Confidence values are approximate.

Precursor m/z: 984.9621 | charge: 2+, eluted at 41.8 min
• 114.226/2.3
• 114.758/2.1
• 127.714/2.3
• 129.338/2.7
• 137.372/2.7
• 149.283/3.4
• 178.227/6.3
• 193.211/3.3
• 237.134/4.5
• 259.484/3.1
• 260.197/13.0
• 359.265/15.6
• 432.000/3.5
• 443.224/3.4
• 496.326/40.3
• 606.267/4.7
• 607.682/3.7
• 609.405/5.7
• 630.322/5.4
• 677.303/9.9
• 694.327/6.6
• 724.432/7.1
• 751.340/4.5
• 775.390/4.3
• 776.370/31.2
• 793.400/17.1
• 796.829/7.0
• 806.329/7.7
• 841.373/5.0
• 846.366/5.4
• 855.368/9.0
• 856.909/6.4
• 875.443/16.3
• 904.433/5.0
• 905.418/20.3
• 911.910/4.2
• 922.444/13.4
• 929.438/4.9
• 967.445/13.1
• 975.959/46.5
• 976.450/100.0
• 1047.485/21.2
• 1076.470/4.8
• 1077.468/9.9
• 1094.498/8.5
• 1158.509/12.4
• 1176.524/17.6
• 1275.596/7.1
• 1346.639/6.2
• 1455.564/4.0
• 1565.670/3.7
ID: QQTQHAVEGDC(+47.98)DIHVLK (confidence 0.90)
Mods: trioxidation on C11 | Chemical formula: C80H129N25O31S | Mass error: +4.5 ppm | Share of listed intensity explained: 85% | Cleavages seen: 12 of 16 | Protein: Alpha-2-HS-glycoprotein (AHSG, P12763) | Position in protein: 104-120 | Order taken from the database: T3-H5, G9-D10
Marked peaks:
976.450	p-NH3^2
975.959	p-H2O^2
496.326	y4
776.370	b7-NH3
1047.485	y9
905.418	b8-NH3
1176.524	y10
793.400	b7
875.443	y7
359.265	y3
922.444	b8
260.197	y2
1158.509	y10-H2O
677.303	b6-NH3
1077.468	b10-NH3
855.368	b15^2
1094.498	b10
1275.596	y11
724.432	y6
796.829	b14-H2O^2
694.327	b6
856.909	y15^2
1346.639	y12
609.405	y5
846.366	b15-H2O^2
904.433	b8-H2O
1076.470	b10-H2O
606.267	b5-NH3
237.134	HV internal
775.390	b7-H2O
911.910	b16^2
1455.564	b13-H2O

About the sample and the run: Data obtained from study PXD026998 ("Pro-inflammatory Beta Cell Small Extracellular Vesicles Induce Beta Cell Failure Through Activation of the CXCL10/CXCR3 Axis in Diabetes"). This one is from Mus musculus. Sample conditions: strain: MIN6; material: small extracellular vesicles from beta cells. Digestion: trypsin. The mass spectrometer used was Orbitrap Fusion Lumos, with HCD as the fragmentation method.